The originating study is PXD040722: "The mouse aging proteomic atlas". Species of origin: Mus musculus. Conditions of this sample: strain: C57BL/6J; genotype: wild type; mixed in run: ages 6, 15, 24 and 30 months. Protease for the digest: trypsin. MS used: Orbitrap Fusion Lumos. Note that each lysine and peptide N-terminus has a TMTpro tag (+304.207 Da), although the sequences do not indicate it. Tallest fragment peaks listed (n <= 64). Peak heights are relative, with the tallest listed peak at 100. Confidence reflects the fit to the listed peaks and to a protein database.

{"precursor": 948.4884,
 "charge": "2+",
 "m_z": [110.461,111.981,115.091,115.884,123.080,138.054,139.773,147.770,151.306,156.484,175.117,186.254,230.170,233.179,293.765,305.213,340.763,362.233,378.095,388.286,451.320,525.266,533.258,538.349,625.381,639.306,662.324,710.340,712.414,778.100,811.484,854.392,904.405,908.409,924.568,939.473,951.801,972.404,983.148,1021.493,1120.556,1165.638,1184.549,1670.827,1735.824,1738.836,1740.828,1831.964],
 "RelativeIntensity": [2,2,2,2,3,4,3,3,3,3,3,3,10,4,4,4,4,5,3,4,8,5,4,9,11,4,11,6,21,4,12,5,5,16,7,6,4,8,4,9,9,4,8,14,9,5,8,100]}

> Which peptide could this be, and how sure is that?
GM(+31.99)GGAM(+15.99)DLVSSSK
How sure: 90%
Runners-up: nothing close

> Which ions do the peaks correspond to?
712.414 = y(4) | 908.409 = b(7)-CH4SO | 811.484 = y(5) | 625.381 = y(3) | 1120.556 = b(9)-CH4SO | 1021.493 = b(8)-CH4SO | 538.349 = y(2) | 451.320 = y(1) | 972.404 = b(7) | 1184.549 = b(9) | 924.568 = y(6) | 939.473 = precursor-H2O++ | 710.340 = b(5) | 362.233 = b(1) | 525.266 = b(2) | 305.213 = intact tag | 639.306 = b(4)

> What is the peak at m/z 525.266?
Identity of m/z 525.266: b(2) - the first 2 residues (GM), charge 1+.

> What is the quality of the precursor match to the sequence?
A theoretical m/z of 948.4885 puts the error at -0.2 ppm.